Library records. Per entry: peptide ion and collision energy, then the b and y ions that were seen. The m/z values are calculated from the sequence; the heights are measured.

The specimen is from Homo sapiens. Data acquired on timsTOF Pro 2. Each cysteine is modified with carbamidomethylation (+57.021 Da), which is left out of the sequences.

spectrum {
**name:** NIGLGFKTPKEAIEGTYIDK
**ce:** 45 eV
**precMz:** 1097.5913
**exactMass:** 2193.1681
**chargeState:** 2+
#	mz	Relative intensity	Ion
1	285.156	88	b3
2	602.330	70	b6
3	730.425	84	b7
4	831.472	100	b8
5	1363.710	94	y12
}

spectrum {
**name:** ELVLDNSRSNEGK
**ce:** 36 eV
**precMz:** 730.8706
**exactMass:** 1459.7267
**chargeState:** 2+
#	mz	Relative intensity	Ion
1	204.134	55	y2
2	243.134	82	b2
3	333.177	47	y3
4	342.202	57	b3
5	447.220	60	y4
6	455.286	65	b4
7	534.252	45	y5
8	570.313	30	b5
9	684.356	51	b6
10	690.353	61	y6
11	771.388	30	b7
12	777.385	40	y7
13	891.428	93	y8
14	927.489	71	b8
15	1006.455	77	y9
16	1119.539	100	y10
17	1128.564	32	b10
18	1218.607	32	y11
19	1257.607	34	b11
20	1314.628	18	b12
}

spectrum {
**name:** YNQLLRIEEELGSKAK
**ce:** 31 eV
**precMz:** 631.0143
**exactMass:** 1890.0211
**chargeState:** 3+
#	mz	Relative intensity	Ion
1	218.150	7	y2
2	245.653	8	y5^2
3	278.114	25	b2
4	302.195	13	y6^2
5	346.245	3	y3
6	366.716	8	y7^2
7	394.724	9	b6^2
8	406.172	50	b3
9	431.237	7	y8^2
10	433.277	8	y4
11	451.266	6	b7^2
12	490.298	58	y5
13	495.759	3	y9^2
14	515.788	14	b8^2
15	519.256	4	b4
16	552.301	6	y10^2
17	580.309	15	b9^2
18	603.382	36	y6
19	630.351	25	y11^2
20	632.340	7	b5
21	644.830	23	b10^2
22	686.893	49	y12^2
23	701.372	3	b11^2
24	729.883	5	b12^2
25	732.425	7	y7
26	743.435	89	y13^2
27	773.399	5	b13^2
28	788.441	4	b6
29	807.465	100	y14^2
30	837.446	3	b14^2
31	861.468	43	y8
32	864.486	52	y15^2
33	872.965	8	b15^2
34	901.525	2	b7
35	990.510	7	y9
36	1030.568	6	b8
37	1103.594	6	y10
38	1159.611	5	b9
39	1259.695	2	y11
40	1288.653	5	b10
41	1401.737	1	b11
42	1485.864	2	y13
43	1545.791	2	b13
}

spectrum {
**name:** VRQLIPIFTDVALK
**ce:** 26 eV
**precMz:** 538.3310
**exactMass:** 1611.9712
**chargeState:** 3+
#	mz	Relative intensity	Ion
1	260.197	28	y2
2	384.235	35	b3
3	430.302	35	y4
4	497.319	47	b4
5	502.295	45	y9^2
6	545.329	21	y5
7	610.404	100	b5
8	646.377	26	y6
9	707.456	26	b6
10	793.445	31	y7
11	820.540	27	b7
12	906.529	38	y8
13	1003.582	28	y9
}

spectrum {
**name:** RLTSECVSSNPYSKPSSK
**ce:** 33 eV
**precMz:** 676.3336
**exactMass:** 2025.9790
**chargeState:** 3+
#	mz	Relative intensity	Ion
1	317.182	44	y6^2
2	374.176	87	b6^2
3	418.230	100	y4
4	423.711	67	b7^2
5	447.240	82	y8^2
6	467.227	52	b8^2
7	504.261	85	y9^2
8	546.325	40	y5
9	547.777	74	y10^2
10	587.315	61	b5
11	616.290	13	b11^2
12	633.357	45	y6
13	720.843	51	y13^2
14	741.338	37	b13^2
15	747.345	43	b6
16	796.420	31	y7
17	846.414	32	b7
18	893.473	70	y8
19	933.446	40	b8
20	1007.516	6	y9
21	1020.478	25	b9
22	1134.521	41	b10
23	1181.580	33	y11
24	1280.648	26	y12
}

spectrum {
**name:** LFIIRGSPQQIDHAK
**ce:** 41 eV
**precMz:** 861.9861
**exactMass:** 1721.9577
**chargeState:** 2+
#	mz	Relative intensity	Ion
1	261.160	74	b2
2	355.209	95	y3
3	470.236	83	y4
4	583.320	22	y5
5	643.429	100	b5
6	711.378	27	y6
7	787.482	76	b7
8	839.437	93	y7
9	936.490	77	y8
10	1012.594	55	b9
11	1140.652	12	b10
12	1253.736	35	b11
13	1368.763	42	b12
}

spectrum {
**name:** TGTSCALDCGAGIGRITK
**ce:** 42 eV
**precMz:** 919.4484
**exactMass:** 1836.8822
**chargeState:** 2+
#	mz	Relative intensity	Ion
1	361.245	46	y3
2	574.367	80	y5
3	578.224	100	b6
4	687.451	65	y6
5	744.473	68	y7
6	806.335	85	b8
7	815.510	71	y8
8	872.531	43	y9
9	1032.562	98	y10
10	1094.424	60	b11
11	1147.589	52	y11
12	1260.673	59	y12
13	1477.652	40	b15
}

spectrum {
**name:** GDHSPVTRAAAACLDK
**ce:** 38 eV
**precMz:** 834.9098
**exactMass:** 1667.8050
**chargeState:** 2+
#	mz	Relative intensity	Ion
1	310.115	75	b3
2	606.292	100	y5
3	1063.528	41	b11
4	1076.552	77	y10
5	1294.596	87	b13
6	1359.705	95	y13
}

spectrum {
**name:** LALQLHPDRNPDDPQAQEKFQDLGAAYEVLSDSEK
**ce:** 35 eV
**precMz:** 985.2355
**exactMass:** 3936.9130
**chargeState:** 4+
#	mz	Relative intensity	Ion
1	426.271	80	b4
2	478.214	89	y4
3	565.246	96	y5
4	678.330	83	y6
5	685.862	100	b12^2
6	743.376	99	b13^2
7	777.399	82	y7
8	906.441	45	y8
9	1069.505	52	y9
10	1140.542	49	y10
11	1268.600	50	y12
}

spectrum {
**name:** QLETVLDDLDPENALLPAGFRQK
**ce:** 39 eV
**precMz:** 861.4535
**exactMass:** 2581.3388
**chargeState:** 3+
#	mz	Relative intensity	Ion
1	242.150	40	b2
2	371.193	23	b3
3	402.230	4	y7^2
4	458.772	9	y8^2
5	472.240	70	b4
6	571.309	40	b5
7	684.393	38	b6
8	720.902	20	y13^2
9	778.415	17	y14^2
10	803.452	100	y7
11	892.471	46	y16^2
12	916.536	21	y8
13	949.984	33	y17^2
14	1006.526	41	y18^2
15	1027.531	8	b9
16	1056.060	47	y19^2
17	1100.657	21	y10
18	1106.584	13	y20^2
19	1142.558	19	b10
20	1171.105	24	y21^2
21	1214.700	39	y11
22	1343.743	19	y12
23	1440.796	12	y13
24	1553.733	7	b14
}

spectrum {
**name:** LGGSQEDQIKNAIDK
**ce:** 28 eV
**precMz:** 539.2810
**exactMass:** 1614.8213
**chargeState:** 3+
#	mz	Relative intensity	Ion
1	262.140	36	y2
2	315.166	12	b4
3	375.224	18	y3
4	446.261	18	y4
5	465.274	19	y8^2
6	522.788	17	y9^2
7	560.304	15	y5
8	572.267	8	b6
9	587.309	25	y10^2
10	621.310	21	b12^2
11	651.338	33	y11^2
12	687.294	13	b7
13	688.399	40	y6
14	694.854	19	y12^2
15	723.365	53	y13^2
16	735.365	18	b14^2
17	751.876	100	y14^2
18	801.483	10	y7
19	815.353	16	b8
20	929.541	20	y8
21	1044.568	17	y9
22	1173.611	5	y10
23	1241.612	10	b12
}

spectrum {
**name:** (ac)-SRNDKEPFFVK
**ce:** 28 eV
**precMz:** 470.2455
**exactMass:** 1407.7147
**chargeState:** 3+
#	mz	Relative intensity	Ion
1	197.128	21	y3^2
2	246.181	38	y2
3	286.151	67	b2
4	386.683	81	b6^2
5	393.250	57	y3
6	400.194	53	b3
7	435.209	74	b7^2
8	508.743	81	b8^2
9	515.221	58	b4
10	540.318	93	y4
11	631.812	11	b10^2
12	637.371	100	y5
13	643.316	33	b5
14	766.413	40	y6
15	772.358	29	b6
}

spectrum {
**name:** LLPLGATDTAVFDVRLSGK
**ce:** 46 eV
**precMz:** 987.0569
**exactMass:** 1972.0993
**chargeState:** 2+
#	mz	Relative intensity	Ion
1	291.166	78	y3
2	324.228	66	b3
3	404.250	100	y4
4	659.420	74	y6
5	666.419	59	b7
6	774.447	61	y7
7	781.445	81	b8
8	882.493	37	b9
9	921.515	42	y8
10	1020.584	50	y9
11	1052.599	55	b11
12	1091.621	73	y10
13	1307.695	9	y12
14	1408.743	21	y13
15	1479.780	33	y14
16	1536.802	35	y15
}